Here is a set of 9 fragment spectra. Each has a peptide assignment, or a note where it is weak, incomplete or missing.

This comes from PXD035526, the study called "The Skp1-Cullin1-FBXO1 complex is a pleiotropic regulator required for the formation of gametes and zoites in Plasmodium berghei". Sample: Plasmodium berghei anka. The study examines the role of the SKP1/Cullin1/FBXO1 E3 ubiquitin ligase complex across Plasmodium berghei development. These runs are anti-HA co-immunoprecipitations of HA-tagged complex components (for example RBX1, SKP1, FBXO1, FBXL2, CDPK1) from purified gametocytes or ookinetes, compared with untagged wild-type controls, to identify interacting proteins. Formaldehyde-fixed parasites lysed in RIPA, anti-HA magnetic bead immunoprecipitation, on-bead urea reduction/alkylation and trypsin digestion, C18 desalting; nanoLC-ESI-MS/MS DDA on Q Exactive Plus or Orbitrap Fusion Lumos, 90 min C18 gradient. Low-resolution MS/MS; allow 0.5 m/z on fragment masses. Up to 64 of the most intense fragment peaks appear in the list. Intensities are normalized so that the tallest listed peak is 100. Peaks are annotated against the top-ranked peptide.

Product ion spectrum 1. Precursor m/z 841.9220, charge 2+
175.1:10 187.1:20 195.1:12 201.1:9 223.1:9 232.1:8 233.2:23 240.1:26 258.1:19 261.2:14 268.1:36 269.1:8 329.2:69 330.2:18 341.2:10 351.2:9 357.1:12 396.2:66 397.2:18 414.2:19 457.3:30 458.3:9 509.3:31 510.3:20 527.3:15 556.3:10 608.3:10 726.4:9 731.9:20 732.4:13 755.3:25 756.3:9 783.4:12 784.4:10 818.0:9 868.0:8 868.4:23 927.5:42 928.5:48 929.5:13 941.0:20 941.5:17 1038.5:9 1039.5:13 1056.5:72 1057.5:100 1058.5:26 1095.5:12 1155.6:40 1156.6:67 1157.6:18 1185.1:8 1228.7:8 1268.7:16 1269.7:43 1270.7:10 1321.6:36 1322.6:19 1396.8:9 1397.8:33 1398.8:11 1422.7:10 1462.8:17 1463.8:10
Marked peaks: b10 at 1056.5 | y10 at 1156.6 | b4-18 at 396.2 | y11 at 1269.7 | b5-18 at 509.3 | b2 at 187.1 | y2-98 at 258.1 | b4 at 414.2 | y10 13C at 1157.6 | b9 at 941.5 | b5 at 527.3 | b10-17 at 1039.5 | b11-18 at 1095.5 | y1 at 175.1 | b10-18 at 1038.5
Ranking:
  N(+0.98)AKVIISDVDGTIT(+79.97)R, probability 25%
  N(+0.98)AKIVISDVDGTIT(+79.97)R, probability 25%
  N(+0.98)AKIVISDVDGT(+79.97)ITR, probability 20%
  other, probability 30%

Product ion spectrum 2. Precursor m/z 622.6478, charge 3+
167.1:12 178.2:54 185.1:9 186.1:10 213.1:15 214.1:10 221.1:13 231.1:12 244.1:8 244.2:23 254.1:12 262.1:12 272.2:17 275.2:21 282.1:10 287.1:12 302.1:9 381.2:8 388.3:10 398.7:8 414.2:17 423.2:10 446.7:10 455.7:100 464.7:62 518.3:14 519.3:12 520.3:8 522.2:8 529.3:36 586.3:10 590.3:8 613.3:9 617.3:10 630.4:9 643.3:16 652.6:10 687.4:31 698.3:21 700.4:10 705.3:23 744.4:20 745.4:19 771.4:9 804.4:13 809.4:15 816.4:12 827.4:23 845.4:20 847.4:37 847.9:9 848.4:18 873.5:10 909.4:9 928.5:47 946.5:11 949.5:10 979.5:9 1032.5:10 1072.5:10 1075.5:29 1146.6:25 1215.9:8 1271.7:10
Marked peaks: nothing assigned
Ranking: no reliable match

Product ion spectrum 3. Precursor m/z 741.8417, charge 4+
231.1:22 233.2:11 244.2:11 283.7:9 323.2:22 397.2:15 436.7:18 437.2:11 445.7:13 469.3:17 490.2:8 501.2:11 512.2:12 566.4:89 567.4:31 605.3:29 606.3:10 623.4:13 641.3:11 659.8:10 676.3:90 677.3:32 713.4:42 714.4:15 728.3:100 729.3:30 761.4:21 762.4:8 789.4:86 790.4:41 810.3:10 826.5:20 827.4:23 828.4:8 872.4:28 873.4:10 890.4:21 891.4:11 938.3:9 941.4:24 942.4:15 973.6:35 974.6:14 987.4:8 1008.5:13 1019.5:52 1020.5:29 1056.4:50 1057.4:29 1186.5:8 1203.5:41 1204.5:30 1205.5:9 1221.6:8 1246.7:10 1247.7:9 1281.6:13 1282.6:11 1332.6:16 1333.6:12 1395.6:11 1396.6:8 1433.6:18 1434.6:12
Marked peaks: nothing assigned
Ranking: unknown

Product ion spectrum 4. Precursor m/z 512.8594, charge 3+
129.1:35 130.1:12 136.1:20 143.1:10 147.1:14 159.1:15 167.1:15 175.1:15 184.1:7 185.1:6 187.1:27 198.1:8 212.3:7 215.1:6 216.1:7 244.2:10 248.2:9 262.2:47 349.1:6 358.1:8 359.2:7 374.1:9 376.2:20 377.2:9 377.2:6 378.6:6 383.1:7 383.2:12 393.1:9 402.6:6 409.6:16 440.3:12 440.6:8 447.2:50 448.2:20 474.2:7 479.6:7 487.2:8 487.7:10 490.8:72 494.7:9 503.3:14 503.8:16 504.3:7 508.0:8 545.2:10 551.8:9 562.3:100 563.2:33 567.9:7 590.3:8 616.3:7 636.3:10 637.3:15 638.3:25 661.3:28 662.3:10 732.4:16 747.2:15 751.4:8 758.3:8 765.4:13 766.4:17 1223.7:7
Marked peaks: y7^2+ at 490.8 | b2 at 262.2 | y1 at 175.1 | b2-18 at 244.2
Ranking:
  NFFFS(+79.97)FDNDM(+15.99)R isolated at M+1, probability 50%
  NFFFS(+79.97)FDN(+0.98)DM(+15.99)R, probability 40%
The 1 Da shift has two readings: isotope or deamidation.

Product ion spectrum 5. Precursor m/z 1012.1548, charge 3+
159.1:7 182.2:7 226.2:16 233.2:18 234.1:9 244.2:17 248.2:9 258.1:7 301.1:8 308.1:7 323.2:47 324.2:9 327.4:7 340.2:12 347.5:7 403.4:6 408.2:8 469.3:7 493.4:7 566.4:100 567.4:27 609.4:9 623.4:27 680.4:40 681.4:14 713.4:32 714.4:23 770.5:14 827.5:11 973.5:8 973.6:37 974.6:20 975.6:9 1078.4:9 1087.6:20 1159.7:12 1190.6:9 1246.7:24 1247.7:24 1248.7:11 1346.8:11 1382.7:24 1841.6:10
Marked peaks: nothing assigned
Ranking: no reliable match

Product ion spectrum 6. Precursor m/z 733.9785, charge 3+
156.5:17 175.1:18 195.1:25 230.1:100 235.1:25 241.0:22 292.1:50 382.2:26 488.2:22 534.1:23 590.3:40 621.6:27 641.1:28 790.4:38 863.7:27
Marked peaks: nothing assigned
Ranking: no confident match

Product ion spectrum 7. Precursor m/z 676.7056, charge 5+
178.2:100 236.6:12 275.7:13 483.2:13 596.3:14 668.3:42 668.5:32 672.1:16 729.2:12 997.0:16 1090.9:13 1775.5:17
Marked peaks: nothing assigned
Ranking: unidentified

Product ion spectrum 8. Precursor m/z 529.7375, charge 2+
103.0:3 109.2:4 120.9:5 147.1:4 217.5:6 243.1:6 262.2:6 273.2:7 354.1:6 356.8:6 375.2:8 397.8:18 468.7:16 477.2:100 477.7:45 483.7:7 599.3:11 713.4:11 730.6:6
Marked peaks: y6-17 at 713.4 | y3 at 375.2 | y5-18^2+ at 273.2 | y2 at 262.2 | y6-18^2+ at 356.8 | y1 at 147.1
Ranking:
  QSIS(+79.97)STLN(+0.98)K, probability 35%
  QSISS(+79.97)TLN(+0.98)K, probability 30%
  QSISST(+79.97)LN(+0.98)K, probability 25%
  QS(+79.97)ISSTLN(+0.98)K, probability 5%
Positional isomers that this scan does not fully resolve.

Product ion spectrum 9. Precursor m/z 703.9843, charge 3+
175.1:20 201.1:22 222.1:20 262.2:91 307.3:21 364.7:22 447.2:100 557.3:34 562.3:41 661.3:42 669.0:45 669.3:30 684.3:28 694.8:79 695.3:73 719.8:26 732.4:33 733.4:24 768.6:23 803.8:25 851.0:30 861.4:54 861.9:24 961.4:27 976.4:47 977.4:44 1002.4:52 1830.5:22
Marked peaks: nothing assigned
Ranking: no reliable match